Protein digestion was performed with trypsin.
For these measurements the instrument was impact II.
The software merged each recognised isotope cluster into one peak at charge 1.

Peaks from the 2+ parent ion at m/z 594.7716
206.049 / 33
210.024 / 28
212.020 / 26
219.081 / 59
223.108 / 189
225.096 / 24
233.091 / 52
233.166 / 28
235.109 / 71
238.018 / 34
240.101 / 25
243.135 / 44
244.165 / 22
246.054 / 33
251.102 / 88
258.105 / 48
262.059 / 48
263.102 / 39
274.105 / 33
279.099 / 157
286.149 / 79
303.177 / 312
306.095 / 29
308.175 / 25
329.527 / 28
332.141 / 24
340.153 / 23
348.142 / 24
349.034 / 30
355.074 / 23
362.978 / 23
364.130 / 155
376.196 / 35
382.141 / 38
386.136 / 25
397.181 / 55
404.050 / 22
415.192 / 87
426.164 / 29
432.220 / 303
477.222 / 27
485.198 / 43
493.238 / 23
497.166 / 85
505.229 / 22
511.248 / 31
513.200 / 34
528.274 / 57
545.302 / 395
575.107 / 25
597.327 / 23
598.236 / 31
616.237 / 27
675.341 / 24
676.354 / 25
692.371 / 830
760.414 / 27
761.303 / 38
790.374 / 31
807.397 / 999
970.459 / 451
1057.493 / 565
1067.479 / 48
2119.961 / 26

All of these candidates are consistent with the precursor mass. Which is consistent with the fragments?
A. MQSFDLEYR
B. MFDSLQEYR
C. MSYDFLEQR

The answer is MSYDFLEQR, option C. b and y ions matched: 1 for A, 1 for B and 10 for C.

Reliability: 99%
Peak identities: b2 219.081 | int SY-CO 223.108 | int SY-H2O 233.091 | int DF-CO 235.109 | int LE 243.135 | int SY 251.102 | int DF 263.102 | int YD 279.099 | y2-NH3 286.149 | y2 303.177 | b3-H2O 364.130 | b3 382.141 | y3-NH3 415.192 | int YDF 426.164 | y3 432.220 | y7-NH3^2+ 477.222 | b4 497.166 | int DFLE 505.229 | int SYDF 513.200 | y4-NH3 528.274 | y4 545.302 | y5-NH3 675.341 | y5 692.371 | y6-NH3 790.374 | y6 807.397 | y7 970.459 | y8 1057.493